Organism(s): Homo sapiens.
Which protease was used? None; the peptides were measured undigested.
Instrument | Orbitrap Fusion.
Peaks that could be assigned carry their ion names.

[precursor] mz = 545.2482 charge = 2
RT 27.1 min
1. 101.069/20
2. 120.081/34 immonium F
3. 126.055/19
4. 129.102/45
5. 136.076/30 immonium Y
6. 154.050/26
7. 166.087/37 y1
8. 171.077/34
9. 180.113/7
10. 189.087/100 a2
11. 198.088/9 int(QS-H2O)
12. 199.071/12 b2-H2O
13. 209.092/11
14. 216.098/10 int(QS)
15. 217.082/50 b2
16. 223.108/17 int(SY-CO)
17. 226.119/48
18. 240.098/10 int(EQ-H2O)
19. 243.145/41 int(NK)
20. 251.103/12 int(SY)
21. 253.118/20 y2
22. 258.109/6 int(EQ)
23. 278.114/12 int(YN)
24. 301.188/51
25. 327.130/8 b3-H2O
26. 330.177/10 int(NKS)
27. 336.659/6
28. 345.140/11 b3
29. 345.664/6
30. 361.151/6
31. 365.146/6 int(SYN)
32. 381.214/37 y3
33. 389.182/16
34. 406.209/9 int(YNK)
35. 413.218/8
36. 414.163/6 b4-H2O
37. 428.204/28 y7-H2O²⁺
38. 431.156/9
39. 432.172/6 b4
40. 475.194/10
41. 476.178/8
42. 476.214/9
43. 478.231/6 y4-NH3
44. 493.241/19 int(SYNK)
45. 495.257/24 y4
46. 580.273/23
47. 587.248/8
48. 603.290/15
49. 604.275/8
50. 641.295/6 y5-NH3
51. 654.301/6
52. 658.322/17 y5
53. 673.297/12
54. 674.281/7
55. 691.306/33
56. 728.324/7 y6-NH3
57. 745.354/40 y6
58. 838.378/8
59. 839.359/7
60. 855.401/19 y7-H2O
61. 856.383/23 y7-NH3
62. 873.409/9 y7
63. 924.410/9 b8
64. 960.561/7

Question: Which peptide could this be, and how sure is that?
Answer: SEQSYNKSF
Estimated confidence: very strong

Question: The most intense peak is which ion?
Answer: Ion: a2. m/z: 189.087. Corresponds to the first 2 residues (SE), charge 1+, minus CO.

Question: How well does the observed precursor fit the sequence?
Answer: +4.0 ppm, based on a calculated m/z of 545.2460.

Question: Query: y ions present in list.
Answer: y1, y2, y3, y4, y5, y6 and y7.